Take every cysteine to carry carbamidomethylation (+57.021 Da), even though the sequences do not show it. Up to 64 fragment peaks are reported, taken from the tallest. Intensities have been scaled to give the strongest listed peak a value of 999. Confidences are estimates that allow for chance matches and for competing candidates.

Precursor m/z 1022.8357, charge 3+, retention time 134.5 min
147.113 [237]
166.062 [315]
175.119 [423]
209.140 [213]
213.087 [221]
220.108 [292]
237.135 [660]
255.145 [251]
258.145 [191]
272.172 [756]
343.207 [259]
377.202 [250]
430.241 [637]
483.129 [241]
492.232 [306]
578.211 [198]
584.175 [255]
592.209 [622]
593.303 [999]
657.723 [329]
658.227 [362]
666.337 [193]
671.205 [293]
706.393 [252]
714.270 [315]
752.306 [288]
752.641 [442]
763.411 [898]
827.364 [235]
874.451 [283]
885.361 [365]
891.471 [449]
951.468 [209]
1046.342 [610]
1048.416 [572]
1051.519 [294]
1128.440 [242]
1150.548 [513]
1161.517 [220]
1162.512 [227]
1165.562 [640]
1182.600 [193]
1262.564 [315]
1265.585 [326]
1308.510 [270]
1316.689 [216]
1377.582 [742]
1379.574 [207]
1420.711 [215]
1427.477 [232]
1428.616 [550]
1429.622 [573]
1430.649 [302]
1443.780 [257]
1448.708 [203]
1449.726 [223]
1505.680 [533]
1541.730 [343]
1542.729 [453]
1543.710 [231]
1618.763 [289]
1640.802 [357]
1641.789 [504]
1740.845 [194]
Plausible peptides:
#1 KVTLM[Oxidation]EEGFNPSVIKDTLYFMDDTEK (strong, 90%)
Mods: oxidation on M5
Molecular formula: C136H212N30O46S2
Calculated monoisotopic mass: 3065.4613 Da
Matched intensity: 25%
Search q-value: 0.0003
Protein's organism: Rattus norvegicus
Measured neutral mass: 3065.485 Da
Order not fixed by the main ion series: K1-F9, P11-V13, F20-D22, T24-E25
Marked peaks:
147.113 y1
258.145 y2-H2O
377.202 y3
492.232 y4
885.361 y7
951.468 y16(2+)
1048.416 y8
1051.519 b9
1161.517 y9
1162.512 y9 iso1
1165.562 b10
1262.564 y10
1377.582 y11
1420.711 a13
1448.708 b13
1505.680 y12
1618.763 y13

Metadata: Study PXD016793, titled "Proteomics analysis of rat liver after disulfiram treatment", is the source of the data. Organism(s): Rattus norvegicus. Experimental condition: strain: Sprague-Dawley; material: liver; treatment: disulfiram; dose: 100 mg/kg body weight; medium: standard diet; time: 12 weeks. The sample was digested using trypsin. For these measurements the instrument was Q Exactive and fragmentation was done by HCD.